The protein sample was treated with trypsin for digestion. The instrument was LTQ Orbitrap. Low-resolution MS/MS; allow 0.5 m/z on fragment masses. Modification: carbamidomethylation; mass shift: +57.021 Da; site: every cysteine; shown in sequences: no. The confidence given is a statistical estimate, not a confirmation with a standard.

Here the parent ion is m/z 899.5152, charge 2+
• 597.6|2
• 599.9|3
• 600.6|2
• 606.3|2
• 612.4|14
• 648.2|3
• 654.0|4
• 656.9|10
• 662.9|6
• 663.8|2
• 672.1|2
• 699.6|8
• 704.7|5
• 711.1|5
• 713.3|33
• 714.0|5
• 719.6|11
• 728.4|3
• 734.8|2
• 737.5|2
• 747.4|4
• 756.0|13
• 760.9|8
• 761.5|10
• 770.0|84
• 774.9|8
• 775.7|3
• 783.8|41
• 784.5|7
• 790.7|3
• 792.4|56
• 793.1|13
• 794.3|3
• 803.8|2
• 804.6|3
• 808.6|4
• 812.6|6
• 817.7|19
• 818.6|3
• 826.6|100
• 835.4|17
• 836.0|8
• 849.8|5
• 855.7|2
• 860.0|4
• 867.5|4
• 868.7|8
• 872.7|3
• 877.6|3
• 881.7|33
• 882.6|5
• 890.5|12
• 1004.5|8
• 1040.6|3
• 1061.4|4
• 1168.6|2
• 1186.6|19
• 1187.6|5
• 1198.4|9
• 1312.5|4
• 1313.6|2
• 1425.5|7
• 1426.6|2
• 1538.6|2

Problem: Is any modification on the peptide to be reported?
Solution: The answer is no.

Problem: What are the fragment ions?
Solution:
* 737.5 = y(6)
* 1186.6 = y(11)
* 728.4 = y(13)(2+)
* 792.4 = y(14)(2+)
* 612.4 = b(5)
* 867.5 = b(8)
* 1004.5 = b(9)
* 1061.4 = b(10)
* 1198.4 = b(11)
* 1312.5 = b(12)
* 656.9 = b(12)(2+)
* 1425.5 = b(13)
* 713.3 = b(13)(2+)
* 1538.6 = b(14)
* 770.0 = b(14)(2+)
* 826.6 = b(15)(2+)
* 1168.6 = y(11)-18
* 890.5 = precursor-18(2+)
* 1187.6 = y(11) isotope
* 1313.6 = b(12) isotope
* 1426.6 = b(13) isotope

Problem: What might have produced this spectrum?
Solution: VDQLRPGTHGHNLLLK, probability 0.99

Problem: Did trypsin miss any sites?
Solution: No missed sites.

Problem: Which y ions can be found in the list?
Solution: y6, y11, y13 and y14.